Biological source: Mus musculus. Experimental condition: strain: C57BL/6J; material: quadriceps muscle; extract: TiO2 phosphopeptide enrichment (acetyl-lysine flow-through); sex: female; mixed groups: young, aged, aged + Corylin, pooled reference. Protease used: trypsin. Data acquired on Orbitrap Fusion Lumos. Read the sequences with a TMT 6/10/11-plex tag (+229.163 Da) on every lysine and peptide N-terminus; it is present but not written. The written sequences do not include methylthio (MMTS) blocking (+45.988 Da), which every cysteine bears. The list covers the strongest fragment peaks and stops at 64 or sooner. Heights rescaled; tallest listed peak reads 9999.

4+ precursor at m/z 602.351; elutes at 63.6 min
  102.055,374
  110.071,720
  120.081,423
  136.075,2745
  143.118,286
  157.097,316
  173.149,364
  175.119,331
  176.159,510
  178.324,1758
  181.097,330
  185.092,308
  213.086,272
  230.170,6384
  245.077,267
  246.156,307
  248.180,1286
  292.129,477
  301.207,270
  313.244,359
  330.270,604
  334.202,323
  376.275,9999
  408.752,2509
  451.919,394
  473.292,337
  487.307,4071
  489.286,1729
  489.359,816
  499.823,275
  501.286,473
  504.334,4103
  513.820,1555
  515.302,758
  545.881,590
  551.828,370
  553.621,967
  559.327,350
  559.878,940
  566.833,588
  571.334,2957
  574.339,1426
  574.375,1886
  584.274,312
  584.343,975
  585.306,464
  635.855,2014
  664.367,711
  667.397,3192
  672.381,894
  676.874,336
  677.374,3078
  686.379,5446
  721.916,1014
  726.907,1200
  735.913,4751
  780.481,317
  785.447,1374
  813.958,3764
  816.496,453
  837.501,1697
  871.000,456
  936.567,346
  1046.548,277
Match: NKDPLN(deam)ETVVGLYQK, secure
Modifications: deamidation on N6
Molecular formula: C100[13C]12H183N22[15N]3O32
Cleavages seen: 11 of 14
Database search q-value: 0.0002
Order taken from the database: N1-D3, P4-L5
Fragment annotation:
102.06	imm. E
136.08	imm. Y
157.10	int. VG
185.09	int. DP-CO
213.09	int. DP
230.17	tag ion
245.08	int. N(deam)E
292.13	int. YQ
334.20	y3++
376.28	y1
408.75	b3++
473.29	int. KD
487.31	y2-NH3
504.33	y2
513.82	b5++
571.33	b6++
635.86	b7++
667.40	y3
677.37	b8-H2O++
686.38	b8++
726.91	b9-H2O++
735.91	b9++
780.48	y4
785.45	b10++
813.96	b11++
816.50	b3
837.50	y5
936.57	y6